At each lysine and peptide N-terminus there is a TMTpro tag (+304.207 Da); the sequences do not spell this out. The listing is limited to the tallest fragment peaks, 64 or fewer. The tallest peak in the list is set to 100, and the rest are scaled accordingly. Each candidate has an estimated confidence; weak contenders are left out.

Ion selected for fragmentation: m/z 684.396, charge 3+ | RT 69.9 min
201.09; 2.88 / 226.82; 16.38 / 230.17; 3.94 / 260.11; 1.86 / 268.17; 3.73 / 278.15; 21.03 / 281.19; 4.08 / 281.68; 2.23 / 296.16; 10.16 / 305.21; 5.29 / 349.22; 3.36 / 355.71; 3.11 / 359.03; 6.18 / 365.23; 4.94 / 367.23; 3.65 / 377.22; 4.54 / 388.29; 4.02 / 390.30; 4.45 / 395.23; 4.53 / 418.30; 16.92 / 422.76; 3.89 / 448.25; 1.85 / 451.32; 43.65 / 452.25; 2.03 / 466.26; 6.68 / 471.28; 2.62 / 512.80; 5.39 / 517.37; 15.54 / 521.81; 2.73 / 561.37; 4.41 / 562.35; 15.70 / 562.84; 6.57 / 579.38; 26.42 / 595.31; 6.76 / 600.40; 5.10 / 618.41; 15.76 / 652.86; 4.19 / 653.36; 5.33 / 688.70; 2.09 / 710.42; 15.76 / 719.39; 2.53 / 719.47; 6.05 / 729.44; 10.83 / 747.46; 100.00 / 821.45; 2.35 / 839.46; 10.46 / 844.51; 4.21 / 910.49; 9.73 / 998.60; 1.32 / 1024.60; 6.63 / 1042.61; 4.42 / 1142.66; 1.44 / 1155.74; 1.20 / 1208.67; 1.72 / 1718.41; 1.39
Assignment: IVTEPPTVAEMQK (confidence 0.99)
Chemical formula: C79[13C]14H157N17[15N]4O27S
Share of listed intensity explained: 80%
Backbone bonds with an ion: 11 of 12
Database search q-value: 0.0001
Neutral mass: 2050.166 Da
Order not shown by the fragments: P6-T7
What each peak is: int AE 201.09 | int MQ 260.11 | int PPT-H2O 278.15 | y2-NH3++ 281.68 | int PPT 296.16 | intact tag 305.21 | y3++ 355.71 | a1 390.30 | int PPTV 395.23 | b1 418.30 | y1 451.32 | int PPTVA 466.26 | b2 517.37 | y2-H2O 561.37 | y2-NH3 562.35 | y2 579.38 | int PPTVAE 595.31 | b3-H2O 600.40 | b3 618.41 | y9++ 652.86 | y9++ iso1 653.36 | y3 710.42 | b4-H2O 729.44 | b4 747.46 | y4-H2O 821.45 | y4 839.46 | b5 844.51 | y5 910.49 | b7-H2O 1024.60 | b7 1042.61

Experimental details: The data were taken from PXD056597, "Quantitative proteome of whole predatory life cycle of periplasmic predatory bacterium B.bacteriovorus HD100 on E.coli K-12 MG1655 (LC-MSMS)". The sample originates from Bdellovibrio bacteriovorus HD100. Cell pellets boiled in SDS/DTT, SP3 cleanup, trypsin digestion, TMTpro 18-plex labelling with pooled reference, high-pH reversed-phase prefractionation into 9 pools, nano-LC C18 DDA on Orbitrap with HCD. Sample details: strain: HD100 and K-12 MG1655; material: cell pellet; genotype: wild type; medium: Ca/HEPES buffer. The digest was prepared with trypsin. The instrument was Orbitrap Fusion Lumos.